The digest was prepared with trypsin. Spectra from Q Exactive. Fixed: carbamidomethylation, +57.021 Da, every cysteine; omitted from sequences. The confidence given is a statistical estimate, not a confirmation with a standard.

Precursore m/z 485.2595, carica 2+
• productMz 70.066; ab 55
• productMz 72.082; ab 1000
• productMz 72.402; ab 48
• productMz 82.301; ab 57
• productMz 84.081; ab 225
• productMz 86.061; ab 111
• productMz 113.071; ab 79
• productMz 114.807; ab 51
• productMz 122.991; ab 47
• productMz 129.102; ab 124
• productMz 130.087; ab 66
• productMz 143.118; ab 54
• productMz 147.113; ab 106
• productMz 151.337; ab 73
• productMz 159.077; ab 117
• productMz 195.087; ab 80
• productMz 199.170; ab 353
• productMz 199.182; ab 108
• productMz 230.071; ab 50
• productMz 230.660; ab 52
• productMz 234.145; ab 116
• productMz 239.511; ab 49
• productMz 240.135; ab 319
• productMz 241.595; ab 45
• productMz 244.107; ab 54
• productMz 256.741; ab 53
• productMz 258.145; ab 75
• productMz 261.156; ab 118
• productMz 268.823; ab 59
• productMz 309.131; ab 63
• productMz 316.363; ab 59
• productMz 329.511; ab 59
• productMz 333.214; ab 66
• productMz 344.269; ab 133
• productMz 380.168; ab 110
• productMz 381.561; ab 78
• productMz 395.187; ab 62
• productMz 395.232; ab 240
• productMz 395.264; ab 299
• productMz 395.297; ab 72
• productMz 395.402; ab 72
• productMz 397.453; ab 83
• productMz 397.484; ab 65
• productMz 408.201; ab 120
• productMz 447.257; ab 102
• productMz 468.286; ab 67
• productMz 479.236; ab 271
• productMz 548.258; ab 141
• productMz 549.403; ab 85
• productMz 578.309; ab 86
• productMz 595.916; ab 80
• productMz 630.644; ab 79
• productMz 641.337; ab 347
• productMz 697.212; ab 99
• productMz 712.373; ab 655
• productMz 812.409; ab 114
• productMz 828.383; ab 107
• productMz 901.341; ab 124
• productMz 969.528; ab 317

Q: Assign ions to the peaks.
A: 147.11 -> y1, 234.15 -> y2, 333.21 -> y3, 447.26 -> y4, 641.34 -> y6, 712.37 -> y7, 159.08 -> b2, 258.15 -> b3, 129.10 -> y1-H2O, 130.09 -> y1-NH3, 240.14 -> b3-H2O, 309.13 -> GHN internal, 380.17 -> AGHN internal, 408.20 -> GHNV internal, 72.08 -> imm. V, 84.08 -> imm. K-NH3

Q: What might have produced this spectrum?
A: GTVAGHNVSK (high, 99%)